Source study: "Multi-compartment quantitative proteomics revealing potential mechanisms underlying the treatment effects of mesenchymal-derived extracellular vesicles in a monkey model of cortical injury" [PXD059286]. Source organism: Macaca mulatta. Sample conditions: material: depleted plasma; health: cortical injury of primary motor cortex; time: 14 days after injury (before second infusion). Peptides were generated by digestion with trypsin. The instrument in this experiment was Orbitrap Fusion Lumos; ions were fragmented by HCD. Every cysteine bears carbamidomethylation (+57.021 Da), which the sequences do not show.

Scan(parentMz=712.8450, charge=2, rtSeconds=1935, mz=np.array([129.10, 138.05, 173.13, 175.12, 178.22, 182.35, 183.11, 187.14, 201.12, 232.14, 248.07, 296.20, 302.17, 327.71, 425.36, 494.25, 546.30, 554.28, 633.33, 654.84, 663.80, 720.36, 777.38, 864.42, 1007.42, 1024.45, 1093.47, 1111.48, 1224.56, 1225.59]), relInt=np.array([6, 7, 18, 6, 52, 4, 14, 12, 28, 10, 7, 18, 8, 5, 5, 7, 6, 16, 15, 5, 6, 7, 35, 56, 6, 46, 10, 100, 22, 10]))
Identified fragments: 175.12 [y1]; 232.14 [y2]; 546.30 [y5]; 633.33 [y6]; 720.36 [y7]; 777.38 [y8]; 864.42 [y9]; 1024.45 [y10]; 1111.48 [y11]; 1224.56 [y12]; 201.12 [b2]; 1007.42 [y10-NH3]; 1093.47 [y11-H2O]; 183.11 [b2-H2O]; 296.20 [b3-H2O]; 173.13 [a2]; 248.07 [int. SC]; 302.17 [int. TIS]
Suggested sequence: VTISCSGSSSNIGR (0.99)
Modified residues: only the fixed ones
Calculated mass: 1423.6725 Da
Precursor neutral mass: 1423.675 Da